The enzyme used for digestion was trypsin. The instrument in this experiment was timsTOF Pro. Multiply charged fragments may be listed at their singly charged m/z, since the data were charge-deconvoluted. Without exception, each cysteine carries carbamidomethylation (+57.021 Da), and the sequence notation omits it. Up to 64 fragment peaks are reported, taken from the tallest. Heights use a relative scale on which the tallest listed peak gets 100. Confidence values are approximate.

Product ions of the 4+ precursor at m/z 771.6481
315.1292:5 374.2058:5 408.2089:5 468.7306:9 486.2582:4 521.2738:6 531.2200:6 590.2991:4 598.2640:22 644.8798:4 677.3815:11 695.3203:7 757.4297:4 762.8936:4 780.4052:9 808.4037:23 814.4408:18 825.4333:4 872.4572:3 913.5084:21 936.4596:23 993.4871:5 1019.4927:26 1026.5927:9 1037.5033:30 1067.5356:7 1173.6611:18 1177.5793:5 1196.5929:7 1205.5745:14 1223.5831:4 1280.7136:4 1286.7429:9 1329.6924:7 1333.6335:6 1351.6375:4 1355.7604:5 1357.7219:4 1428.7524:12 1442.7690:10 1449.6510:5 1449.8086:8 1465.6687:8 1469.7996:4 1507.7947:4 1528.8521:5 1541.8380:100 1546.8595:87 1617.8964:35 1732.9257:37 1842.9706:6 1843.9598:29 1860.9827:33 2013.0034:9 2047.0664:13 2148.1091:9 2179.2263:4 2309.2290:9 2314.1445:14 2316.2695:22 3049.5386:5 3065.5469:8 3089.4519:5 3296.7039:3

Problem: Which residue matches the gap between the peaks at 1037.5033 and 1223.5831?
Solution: The spacing comes out at 186.0798. That corresponds to tryptophan (W), residue mass 186.0793.

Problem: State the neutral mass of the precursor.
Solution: It comes to 3082.563 Da, via (m/z − 1.00728) × 4.

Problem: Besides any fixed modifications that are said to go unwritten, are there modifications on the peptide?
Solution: Yes - oxidation on M3.

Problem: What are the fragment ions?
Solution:
315.1292	internal QDA
374.2058	internal PYI
408.2089	y4
468.7306	b8^2+
521.2738	internal PYIF
531.2200	internal TWQD
598.2640	b5
677.3815	y7
695.3203	b6
780.4052	a7
808.4037	b7
814.4408	y8
872.4572	y23^3+
913.5084	y9
936.4596	b8
1019.4927	b9-H2O
1026.5927	y10
1037.5033	b9
1173.6611	y11
1205.5745	b10-H2O
1223.5831	b10
1286.7429	y12
1333.6335	b11-H2O
1351.6375	b11
1449.6510	b12-NH3
1449.8086	y13
1528.8521	y14-H2O
1546.8595	y14
1617.8964	y15
1732.9257	y16
1842.9706	y17-H2O
1843.9598	y17-NH3
1860.9827	y17
2047.0664	y18
2148.1091	y19

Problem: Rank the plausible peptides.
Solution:
1. IAM[Oxidation]HEPLQTWQDAPYIFIVHVGISSSK: confident, 99%